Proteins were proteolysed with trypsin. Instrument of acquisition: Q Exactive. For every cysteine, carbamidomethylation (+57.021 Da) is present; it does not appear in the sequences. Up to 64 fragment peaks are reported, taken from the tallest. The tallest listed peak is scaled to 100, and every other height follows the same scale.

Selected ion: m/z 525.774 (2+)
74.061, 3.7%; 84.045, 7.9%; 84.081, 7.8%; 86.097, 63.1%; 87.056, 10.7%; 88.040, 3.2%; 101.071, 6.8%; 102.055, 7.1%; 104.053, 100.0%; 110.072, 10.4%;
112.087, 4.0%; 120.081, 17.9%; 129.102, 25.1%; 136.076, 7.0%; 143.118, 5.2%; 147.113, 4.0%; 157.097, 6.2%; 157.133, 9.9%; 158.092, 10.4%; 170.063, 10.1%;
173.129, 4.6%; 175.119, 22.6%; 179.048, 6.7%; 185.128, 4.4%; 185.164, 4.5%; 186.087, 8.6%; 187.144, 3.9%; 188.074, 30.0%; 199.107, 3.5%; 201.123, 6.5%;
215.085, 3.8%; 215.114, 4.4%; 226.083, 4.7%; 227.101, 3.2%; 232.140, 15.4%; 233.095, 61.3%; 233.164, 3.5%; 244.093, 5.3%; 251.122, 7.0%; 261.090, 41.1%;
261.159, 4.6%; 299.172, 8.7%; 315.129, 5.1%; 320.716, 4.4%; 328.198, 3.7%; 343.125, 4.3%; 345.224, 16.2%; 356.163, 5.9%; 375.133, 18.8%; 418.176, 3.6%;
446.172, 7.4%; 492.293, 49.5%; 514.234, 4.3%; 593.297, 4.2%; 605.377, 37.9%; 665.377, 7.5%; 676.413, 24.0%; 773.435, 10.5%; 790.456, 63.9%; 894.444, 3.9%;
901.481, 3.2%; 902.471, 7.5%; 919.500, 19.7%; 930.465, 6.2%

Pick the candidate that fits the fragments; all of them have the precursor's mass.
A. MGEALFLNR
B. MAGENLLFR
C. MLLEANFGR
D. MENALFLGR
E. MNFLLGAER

Select D (MENALFLGR).

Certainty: 99%
Assignments: 104.053 -> M immonium, 790.456 -> y7, 86.097 -> L/I immonium, 233.095 -> a2, 492.293 -> y4, 261.090 -> b2, 605.377 -> y5, 676.413 -> y6, 175.119 -> y1, 919.500 -> y8, 375.133 -> b3, 120.081 -> F immonium, 345.224 -> y3, 232.140 -> y2, 87.056 -> N immonium, 773.435 -> y7-NH3, 158.092 -> y1-NH3, 157.133 -> AL-CO internal, 299.172 -> NAL internal, 186.087 -> NA internal, 84.045 -> E-H2O immonium, 902.471 -> y8-NH3, 446.172 -> b4, 102.055 -> E immonium, 244.093 -> EN internal, 315.129 -> ENA internal, 226.083 -> EN-H2O internal, 261.159 -> LF internal, 215.114 -> y2-NH3, 185.128 -> AL internal, 112.087 -> R-NH3 immonium, 328.198 -> y3-NH3, 418.176 -> a4, 233.164 -> LF-CO internal, 901.481 -> y8-H2O